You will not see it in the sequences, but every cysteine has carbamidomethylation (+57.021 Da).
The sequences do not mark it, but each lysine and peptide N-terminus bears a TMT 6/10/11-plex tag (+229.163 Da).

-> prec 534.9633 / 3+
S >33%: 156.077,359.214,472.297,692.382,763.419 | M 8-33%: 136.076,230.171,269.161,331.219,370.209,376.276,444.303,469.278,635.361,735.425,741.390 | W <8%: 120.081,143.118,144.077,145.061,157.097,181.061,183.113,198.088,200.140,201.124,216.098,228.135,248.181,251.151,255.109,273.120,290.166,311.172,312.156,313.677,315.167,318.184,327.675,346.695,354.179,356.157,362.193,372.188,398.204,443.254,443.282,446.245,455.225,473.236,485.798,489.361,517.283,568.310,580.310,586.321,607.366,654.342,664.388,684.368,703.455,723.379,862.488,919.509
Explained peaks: 136.076 Y immonium, 145.061 internal GS, 156.077 y1, 157.097 internal VG, 183.113 internal VT-H2O, 198.088 internal SQ-H2O, 200.140 internal QV-CO, 201.124 internal VT, 216.098 internal SQ, 228.135 internal QV, 230.171 whole tag, 251.151 y2-H2O, 255.109 internal GSQ-H2O, 269.161 y2, 273.120 internal GSQ, 290.166 y5-H2O^2+, 315.167 internal SQV, 331.219 a1, 359.214 b1, 362.193 y7-H2O^2+, 370.209 y3, 372.188 internal VGSQ, 444.303 a2, 469.278 y4, 472.297 b2, 580.310 y5-NH3, 607.366 a3, 635.361 b3, 664.388 a4, 684.368 y6, 692.382 b4, 723.379 y7-H2O, 735.425 a5, 741.390 y7, 763.419 b5, 862.488 b6, 919.509 b7
ID: EIYGAVGSQVTLH
Estimated confidence: 0.99
Modifications: only the fixed ones
Molecular formula: C69[13C]4H116N17[15N]O22
Calculated mass: 1601.8616 Da
Cleavages seen: 11 of 12
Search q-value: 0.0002
Protein match: Myelin protein P0 (Mpz, P27573)
Protein positions: 37-49
Species: Mus musculus
Neutral mass: 1601.868 Da

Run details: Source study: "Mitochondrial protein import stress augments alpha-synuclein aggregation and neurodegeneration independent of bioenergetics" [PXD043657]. This sample is of Mus musculus origin. Recorded for this sample: material: spinal cord, Triton X-100 insoluble fraction; extract: 0.5% Triton X-100 insoluble fraction. Digestion enzyme: trypsin. The measurements were made on Orbitrap Fusion Lumos.